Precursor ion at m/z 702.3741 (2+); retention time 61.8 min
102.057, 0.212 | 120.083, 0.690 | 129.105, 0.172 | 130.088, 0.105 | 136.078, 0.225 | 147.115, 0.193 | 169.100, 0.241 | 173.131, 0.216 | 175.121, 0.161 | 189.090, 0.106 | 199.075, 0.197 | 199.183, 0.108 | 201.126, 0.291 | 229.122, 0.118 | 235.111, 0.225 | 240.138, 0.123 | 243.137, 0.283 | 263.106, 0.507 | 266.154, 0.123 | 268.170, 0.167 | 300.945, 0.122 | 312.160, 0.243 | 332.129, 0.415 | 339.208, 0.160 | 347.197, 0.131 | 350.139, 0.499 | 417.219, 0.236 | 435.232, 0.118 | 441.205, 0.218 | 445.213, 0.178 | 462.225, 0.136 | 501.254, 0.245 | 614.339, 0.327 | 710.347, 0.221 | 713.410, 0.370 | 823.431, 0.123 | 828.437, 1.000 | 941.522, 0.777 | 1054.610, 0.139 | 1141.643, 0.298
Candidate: FDSLIDVIYYR
Probability correct: 99%
Theoretical neutral mass: 1402.7133 Da
Explained intensity: 64%
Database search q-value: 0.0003
Neutral mass: 1402.734 Da
Stretches of unproven order: F1-D2
Peaks accounted for: 828.437 = y6, 941.522 = y7, 120.083 = Imm-F, 263.106 = b2, 350.139 = b3, 332.129 = b3-H2O, 713.410 = y5, 614.339 = y4, 1141.643 = y9, 201.126 = internal-SL, 501.254 = y3, 235.111 = a2, 136.078 = Imm-Y, 173.131 = internal-SL-CO, 445.213 = b4-H2O, 175.121 = y1, 1054.610 = y8, 229.122 = internal-ID

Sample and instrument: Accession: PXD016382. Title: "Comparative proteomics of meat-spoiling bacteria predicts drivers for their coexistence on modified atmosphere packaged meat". The sample: material: bacterial cells; medium: meat simulation medium; time: exponential growth phase. The digest was prepared with trypsin. Fragment spectra were generated by HCD and measured on Q Exactive HF-X.